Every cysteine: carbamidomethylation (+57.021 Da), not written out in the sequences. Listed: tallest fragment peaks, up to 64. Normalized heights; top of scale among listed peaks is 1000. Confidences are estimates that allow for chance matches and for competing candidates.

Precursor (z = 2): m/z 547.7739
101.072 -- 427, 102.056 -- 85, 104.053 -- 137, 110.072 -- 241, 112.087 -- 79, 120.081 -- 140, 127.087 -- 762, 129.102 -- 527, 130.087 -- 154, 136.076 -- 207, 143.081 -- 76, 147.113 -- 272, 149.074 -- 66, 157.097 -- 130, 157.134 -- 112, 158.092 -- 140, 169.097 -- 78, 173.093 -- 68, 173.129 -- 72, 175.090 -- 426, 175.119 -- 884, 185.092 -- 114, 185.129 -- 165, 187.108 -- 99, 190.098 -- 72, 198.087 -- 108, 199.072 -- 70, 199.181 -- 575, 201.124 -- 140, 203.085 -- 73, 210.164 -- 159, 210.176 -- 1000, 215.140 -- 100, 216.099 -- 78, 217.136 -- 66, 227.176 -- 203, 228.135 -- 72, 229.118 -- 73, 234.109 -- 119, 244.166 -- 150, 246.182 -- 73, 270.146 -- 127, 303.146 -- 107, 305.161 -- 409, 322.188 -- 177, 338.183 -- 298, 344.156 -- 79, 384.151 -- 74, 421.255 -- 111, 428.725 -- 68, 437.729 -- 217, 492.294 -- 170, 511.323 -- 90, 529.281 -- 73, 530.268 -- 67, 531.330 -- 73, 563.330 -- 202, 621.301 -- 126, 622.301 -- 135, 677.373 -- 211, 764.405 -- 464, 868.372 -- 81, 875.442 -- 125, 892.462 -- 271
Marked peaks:
ion	m/z
y1 +R	175.12
y2 +F	322.19
y3 +V	421.26
y4 +A	492.29
y5 +A	563.33
y6 +N	677.37
y7 +S	764.41
y8 +Q	892.46
b2 +AM	203.09
y1-17	158.09
y2-17	305.16
y8-17	875.44
y8-18(2+)	437.73
a2	175.09
a3	303.15
int SNAA	344.16
Q immonium	101.07
M immonium	104.05
R-17 immonium	112.09
F immonium	120.08
Matches:
- AMQSNAAVFR 99%
PTMs: none; Theoretical neutral mass: 1093.5339 Da; Backbone bonds with an ion: 8 of 9; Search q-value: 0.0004; Measured neutral mass: 1093.533 Da; Residues the ladder does not order: A1-M2

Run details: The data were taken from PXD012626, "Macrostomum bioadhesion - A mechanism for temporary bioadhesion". Taxonomy: Macrostomum lignano. Experimental condition: strain: DV1. Proteins were subjected to digestion with trypsin. Recorded with HCD fragmentation (instrument: Q Exactive).